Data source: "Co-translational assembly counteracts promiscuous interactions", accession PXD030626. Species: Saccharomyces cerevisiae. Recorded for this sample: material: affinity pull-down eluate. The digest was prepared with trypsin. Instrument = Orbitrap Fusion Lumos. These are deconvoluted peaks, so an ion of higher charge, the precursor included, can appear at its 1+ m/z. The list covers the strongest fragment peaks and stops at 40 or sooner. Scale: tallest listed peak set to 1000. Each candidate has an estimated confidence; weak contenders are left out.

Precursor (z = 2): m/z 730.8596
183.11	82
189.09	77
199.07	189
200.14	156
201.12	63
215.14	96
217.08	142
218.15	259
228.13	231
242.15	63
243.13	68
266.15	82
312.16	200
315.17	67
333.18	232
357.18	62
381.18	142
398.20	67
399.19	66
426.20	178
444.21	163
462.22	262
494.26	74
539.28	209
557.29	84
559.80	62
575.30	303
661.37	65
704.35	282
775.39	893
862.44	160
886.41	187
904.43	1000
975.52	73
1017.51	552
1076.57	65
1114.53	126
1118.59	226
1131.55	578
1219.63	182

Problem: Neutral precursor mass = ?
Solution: 1459.705 Da. Working: subtract the proton mass 1.00728 from the m/z, then multiply by 2.

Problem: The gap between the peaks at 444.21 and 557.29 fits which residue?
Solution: Difference 113.08, in line with leucine or isoleucine (L/I) (residue mass 113.08).

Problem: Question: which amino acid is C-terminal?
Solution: Lysine, symbol K.

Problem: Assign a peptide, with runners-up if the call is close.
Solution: ESLNLEAEIEDAK
Posterior probability: 0.99

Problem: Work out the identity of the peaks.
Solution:
189.09: a2+
199.07: b2-H2O+
200.14: y2-H2O+
201.12: y2-NH3+
215.14: internal LE-CO
217.08: b2+
218.15: y2+
228.13: internal LN
243.13: internal LE
312.16: b3-H2O+
315.17: y3-H2O+
333.18: y3+
357.18: internal NLE
426.20: b4-H2O+
444.21: b4+
462.22: y4+
539.28: b5-H2O+
557.29: b5+
575.30: y5+
704.35: y6+
775.39: y7+
886.41: b8+
904.43: y8+
1017.51: y9+
1114.53: y10-NH3+
1131.55: y10+

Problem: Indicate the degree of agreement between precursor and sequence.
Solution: A theoretical m/z of 730.8594 puts the error at +0.3 ppm.

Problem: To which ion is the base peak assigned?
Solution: m/z 904.43 is identified as y8+, representing the last 8 residues (EAEIEDAK), charge 1+.

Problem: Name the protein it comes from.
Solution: Ribosomal RNA-processing protein 17 (RRP17, Q04031), residues 90 to 102.